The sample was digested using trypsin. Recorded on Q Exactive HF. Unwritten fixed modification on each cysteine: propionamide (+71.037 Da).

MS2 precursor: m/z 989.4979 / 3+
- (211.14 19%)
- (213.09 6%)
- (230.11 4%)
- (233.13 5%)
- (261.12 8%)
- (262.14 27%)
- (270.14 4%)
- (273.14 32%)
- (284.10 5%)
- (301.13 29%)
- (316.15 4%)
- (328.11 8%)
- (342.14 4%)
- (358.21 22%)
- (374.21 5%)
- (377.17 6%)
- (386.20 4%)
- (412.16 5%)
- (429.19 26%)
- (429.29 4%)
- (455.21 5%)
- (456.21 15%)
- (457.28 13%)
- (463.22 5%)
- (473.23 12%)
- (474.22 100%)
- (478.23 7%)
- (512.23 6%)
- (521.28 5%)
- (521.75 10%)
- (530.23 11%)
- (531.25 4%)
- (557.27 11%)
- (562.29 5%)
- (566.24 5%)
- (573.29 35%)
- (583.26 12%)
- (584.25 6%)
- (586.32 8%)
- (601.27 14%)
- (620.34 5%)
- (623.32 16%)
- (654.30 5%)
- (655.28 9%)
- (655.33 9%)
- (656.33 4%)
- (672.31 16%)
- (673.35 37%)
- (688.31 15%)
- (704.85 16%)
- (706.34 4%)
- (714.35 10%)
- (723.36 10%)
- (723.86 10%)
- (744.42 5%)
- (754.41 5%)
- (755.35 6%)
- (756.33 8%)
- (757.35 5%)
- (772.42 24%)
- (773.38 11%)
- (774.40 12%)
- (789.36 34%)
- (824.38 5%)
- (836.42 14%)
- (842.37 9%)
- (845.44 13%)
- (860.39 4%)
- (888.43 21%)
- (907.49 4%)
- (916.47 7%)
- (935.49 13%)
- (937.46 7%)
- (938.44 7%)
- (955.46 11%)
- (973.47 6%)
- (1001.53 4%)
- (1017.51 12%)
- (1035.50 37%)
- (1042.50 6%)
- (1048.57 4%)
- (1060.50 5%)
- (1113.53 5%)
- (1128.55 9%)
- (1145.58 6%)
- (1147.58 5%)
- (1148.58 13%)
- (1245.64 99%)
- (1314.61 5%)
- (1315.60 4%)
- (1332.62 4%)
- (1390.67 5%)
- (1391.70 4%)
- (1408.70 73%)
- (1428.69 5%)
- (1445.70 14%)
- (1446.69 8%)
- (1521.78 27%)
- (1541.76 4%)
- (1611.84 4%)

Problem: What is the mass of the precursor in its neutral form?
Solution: Neutral mass: 2965.472 Da; formula: (m/z − 1.00728) × 3.

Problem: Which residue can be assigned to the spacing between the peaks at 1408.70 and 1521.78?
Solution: The residue mass of leucine or isoleucine (L/I) is 113.08, which matches the gap of 113.08.

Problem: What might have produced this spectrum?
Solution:
#1 NWQTAATSLSASNLIYPIFVTDVPDDK 0.99

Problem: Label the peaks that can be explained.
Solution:
y_2+: 262.14
y_3+: 377.17
y_4+: 474.22
y_5+: 573.29
y_6+: 688.31
y_7+: 789.36
y_8+: 888.43
y_9+: 1035.50
y_10+: 1148.58
y_11+: 1245.64
y_11++: 623.32
y_12+: 1408.70
y_12++: 704.85
y_13+: 1521.78
b_2+: 301.13
b_3+: 429.19
b_4+: 530.23
b_5+: 601.27
b_6+: 672.31
b_8+: 860.39
b_9+: 973.47
b_10+: 1060.50
b_13+: 1332.62
b_14+: 1445.70
y_4-H2O+: 456.21
b_2-NH3+: 284.10
b_3-NH3+: 412.16
b_4-H2O+: 512.23
b_5-H2O+: 583.26
b_5-NH3+: 584.25
b_6-H2O+: 654.30
b_6-NH3+: 655.28
b_7-H2O+: 755.35
b_7-NH3+: 756.33
b_8-H2O+: 842.37
b_9-H2O+: 955.46
b_10-H2O+: 1042.50
b_11-H2O+: 1113.53
b_13-H2O+: 1314.61
b_13-NH3+: 1315.60
b_14-NH3+: 1428.69
b_15-NH3+: 1541.76
a_2+: 273.14
internal-PI: 211.14
internal-PD: 213.09
internal-QT: 230.11
internal-YP-CO: 233.13
internal-YP: 261.12
internal-VTD: 316.15
internal-PDD: 328.11
internal-PIF: 358.21
internal-IYP: 374.21
internal-ASNL: 386.20
internal-PIFV: 457.28
internal-FVTD: 463.22
internal-YPIF: 521.28
internal-PIFVTD: 673.35

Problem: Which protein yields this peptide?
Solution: Delta-aminolevulinic acid dehydratase (ALAD, Q58DK5), residues 18 to 44.

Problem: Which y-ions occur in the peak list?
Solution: y2, y3, y4, y5, y6, y7, y8, y9, y10, y11, y12 and y13.

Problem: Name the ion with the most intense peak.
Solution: m/z 474.22: y_4+, the last 4 residues (PDDK), charge 1+.

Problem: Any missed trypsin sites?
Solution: No missed sites.